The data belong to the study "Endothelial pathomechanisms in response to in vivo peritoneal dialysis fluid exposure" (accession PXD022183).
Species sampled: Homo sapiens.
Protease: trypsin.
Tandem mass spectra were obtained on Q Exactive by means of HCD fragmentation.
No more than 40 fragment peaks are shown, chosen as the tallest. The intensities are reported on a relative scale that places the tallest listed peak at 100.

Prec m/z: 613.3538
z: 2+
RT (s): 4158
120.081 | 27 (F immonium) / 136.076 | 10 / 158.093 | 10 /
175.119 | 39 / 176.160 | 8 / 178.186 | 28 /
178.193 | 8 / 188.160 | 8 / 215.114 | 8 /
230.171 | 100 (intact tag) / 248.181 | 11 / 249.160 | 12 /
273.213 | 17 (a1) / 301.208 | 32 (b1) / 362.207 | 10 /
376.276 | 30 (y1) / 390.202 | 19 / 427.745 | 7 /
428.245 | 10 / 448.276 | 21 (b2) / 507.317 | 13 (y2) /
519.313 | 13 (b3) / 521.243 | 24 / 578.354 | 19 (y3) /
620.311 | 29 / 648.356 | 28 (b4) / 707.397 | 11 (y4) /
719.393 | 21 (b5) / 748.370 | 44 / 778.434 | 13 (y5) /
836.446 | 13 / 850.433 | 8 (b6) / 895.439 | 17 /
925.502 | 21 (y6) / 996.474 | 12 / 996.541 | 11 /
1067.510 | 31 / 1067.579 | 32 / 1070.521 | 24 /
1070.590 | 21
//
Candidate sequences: {"(tmt)-AFAEAMK(tmt)": "99%"}
Precursor error: -1.0 ppm | Bond coverage: 6 of 6 | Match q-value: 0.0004 | Observed mass: 1224.693 Da | Order taken from the database: none
Further peaks fit a co-eluting peptide: (tmt)-C(cam)MVQFVGR, charge 2, m/z 613.32; its peaks: y1 175.119, b2 521.243, b3 620.311, b4 748.370, y7 836.446, b5 895.439